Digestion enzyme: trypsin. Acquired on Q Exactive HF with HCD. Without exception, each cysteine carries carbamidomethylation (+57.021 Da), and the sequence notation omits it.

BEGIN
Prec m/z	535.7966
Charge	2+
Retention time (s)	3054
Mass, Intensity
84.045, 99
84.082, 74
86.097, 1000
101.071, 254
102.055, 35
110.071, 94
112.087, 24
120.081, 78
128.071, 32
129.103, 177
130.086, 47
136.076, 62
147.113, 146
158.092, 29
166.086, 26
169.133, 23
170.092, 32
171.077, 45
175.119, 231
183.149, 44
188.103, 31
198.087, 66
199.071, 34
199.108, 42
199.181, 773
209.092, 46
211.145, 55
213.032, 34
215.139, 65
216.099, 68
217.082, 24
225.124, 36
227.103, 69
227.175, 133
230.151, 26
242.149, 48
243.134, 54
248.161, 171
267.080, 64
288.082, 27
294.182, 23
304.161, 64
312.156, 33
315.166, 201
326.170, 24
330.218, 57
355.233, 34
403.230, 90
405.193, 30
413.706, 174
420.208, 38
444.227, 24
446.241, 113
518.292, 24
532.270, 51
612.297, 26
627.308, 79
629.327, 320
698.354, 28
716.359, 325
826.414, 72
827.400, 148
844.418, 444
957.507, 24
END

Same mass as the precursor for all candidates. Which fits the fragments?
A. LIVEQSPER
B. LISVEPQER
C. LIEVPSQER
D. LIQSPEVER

The answer is D.

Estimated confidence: 99%
What each peak is: 84.045 = E-H2O immonium; 86.097 = L/I immonium; 101.071 = Q immonium; 102.055 = E immonium; 112.087 = R-NH3 immonium; 158.092 = y1-NH3; 175.119 = y1; 188.103 = internal QS-CO; 198.087 = internal QS-H2O; 199.108 = internal PE-CO; 199.181 = a2; 209.092 = internal PE-H2O; 216.099 = internal QS; 227.103 = internal PE; 227.175 = b2; 242.149 = internal IQ; 304.161 = y2; 315.166 = y5(2+); 326.170 = internal PEV; 355.233 = b3; 403.230 = y3; 413.706 = y7-H2O(2+); 532.270 = y4; 612.297 = y5-NH3; 629.327 = y5; 698.354 = y6-H2O; 716.359 = y6; 826.414 = y7-H2O; 827.400 = y7-NH3; 844.418 = y7; 957.507 = y8